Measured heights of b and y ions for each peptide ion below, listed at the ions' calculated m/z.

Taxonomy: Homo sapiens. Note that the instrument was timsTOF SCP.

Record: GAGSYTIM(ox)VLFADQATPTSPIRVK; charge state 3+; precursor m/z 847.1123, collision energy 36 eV
273.119: 838 b4
436.183: 1000 b5
449.279: 675 y8 2+
537.230: 474 b6
656.865: 344 y12 2+
692.383: 591 y13 2+
699.451: 442 y6
897.552: 266 y8
945.511: 630 y17 2+
1052.577: 286 y19 2+
1206.136: 201 y22 2+

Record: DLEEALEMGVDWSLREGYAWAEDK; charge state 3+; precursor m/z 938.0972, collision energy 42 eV
262.140: 496 y2
358.161: 637 b3
391.182: 771 y3
462.219: 637 y4
487.203: 889 b4
558.241: 704 b5
648.299: 481 y5
669.328: 859 y11 2+
671.325: 363 b6
712.844: 348 y12 2+
800.367: 822 b7
805.884: 622 y13 2+
863.397: 985 y14 2+
941.442: 1000 y16 2+
1006.962: 674 y17 2+
1071.484: 711 y18 2+
1128.026: 407 y19 2+
1163.544: 659 y20 2+
1228.065: 570 y21 2+
1292.587: 452 y22 2+

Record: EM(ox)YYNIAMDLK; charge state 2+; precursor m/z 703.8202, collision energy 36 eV
260.197: 532 y2
277.085: 422 b2
375.224: 506 y3
440.149: 831 b3
506.264: 805 y4
577.301: 701 y5
603.212: 448 b4
690.385: 526 y6
717.255: 195 b5
804.428: 1000 y7
967.492: 513 y8
1130.555: 169 y9
1147.443: 143 b9

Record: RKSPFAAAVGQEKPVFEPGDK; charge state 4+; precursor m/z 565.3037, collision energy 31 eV
235.148: 1000 b4 2+
308.682: 647 b5 2+
344.200: 776 b6 2+
372.235: 347 b3
415.238: 541 b8 2+
416.214: 753 y4
616.357: 635 b5
637.325: 241 y11 2+
665.836: 606 y12 2+
687.394: 382 b6
692.325: 335 y6
715.370: 500 y13 2+
791.393: 388 y7
829.468: 553 b8
888.446: 323 y8
1330.664: 506 y12

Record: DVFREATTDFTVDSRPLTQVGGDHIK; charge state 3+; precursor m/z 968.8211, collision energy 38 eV
397.256: 490 y3
512.283: 427 y4
518.272: 573 b4
626.326: 734 y6
704.389: 699 y13 2+
920.447: 1000 b8
954.500: 993 y9
975.981: 797 b17 2+
1035.474: 427 b9
1094.056: 825 y20 2+
1140.069: 461 b20 2+